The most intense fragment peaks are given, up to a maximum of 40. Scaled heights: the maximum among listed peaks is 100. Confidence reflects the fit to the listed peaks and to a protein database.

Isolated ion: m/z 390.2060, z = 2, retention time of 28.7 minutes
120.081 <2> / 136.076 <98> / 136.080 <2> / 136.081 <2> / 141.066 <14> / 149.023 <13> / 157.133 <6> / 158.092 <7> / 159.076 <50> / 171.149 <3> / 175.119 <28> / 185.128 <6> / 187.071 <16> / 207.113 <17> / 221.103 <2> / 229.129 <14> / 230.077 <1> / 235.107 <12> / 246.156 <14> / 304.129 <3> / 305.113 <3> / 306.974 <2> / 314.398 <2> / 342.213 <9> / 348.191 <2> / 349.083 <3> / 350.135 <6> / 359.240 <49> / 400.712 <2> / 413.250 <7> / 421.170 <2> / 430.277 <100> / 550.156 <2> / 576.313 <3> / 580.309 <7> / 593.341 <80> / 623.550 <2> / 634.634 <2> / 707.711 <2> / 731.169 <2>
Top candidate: DAYALAR, 99%
Modifications: none
Molecular formula: C34H54N10O11
Calculated monoisotopic mass: 778.3974 Da
Matched intensity: 88%
Backbone bonds with an ion: 5 of 6
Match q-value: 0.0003
Species: Candidatus Thiodictyon
Order not fixed by the main ion series: D1-A2
Peak annotations: y1 at 175.119, y2 at 246.156, y3 at 359.240, y4 at 430.277, y5 at 593.341, b2 at 187.071, b3 at 350.135, b4 at 421.170, y1-NH3 at 158.092, y2-NH3 at 229.129, y3-NH3 at 342.213, y4-NH3 at 413.250, y5-NH3 at 576.313, a2 at 159.076, internal-AL-CO at 157.133, internal-AL at 185.128, internal-AY-CO at 207.113, internal-AY at 235.107, internal-YAL at 348.191, Imm-Y at 136.076

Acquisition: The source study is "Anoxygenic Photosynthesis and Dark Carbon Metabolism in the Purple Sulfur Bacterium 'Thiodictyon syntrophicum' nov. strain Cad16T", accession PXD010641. The sample material stems from Candidatus Thiodictyon syntrophicum str. Cad16. Purple sulfur bacterium str. Cad16T cultures were incubated in dialysis bags in the Lake Cadagno chemocline for three months. Samples were taken during day (light) and night (dark) to compare the proteome by label-free quantitative proteomics. The sample: strain: Cad16T; genome: GCA_002813775.1; material: cells from in situ dialysis bag culture; medium: autotrophic Pfennig's medium II; setting: Lake Cadagno chemocline, in situ. Cleavage enzyme: trypsin. Acquisition details: instrument Q Exactive, fragmentation HCD.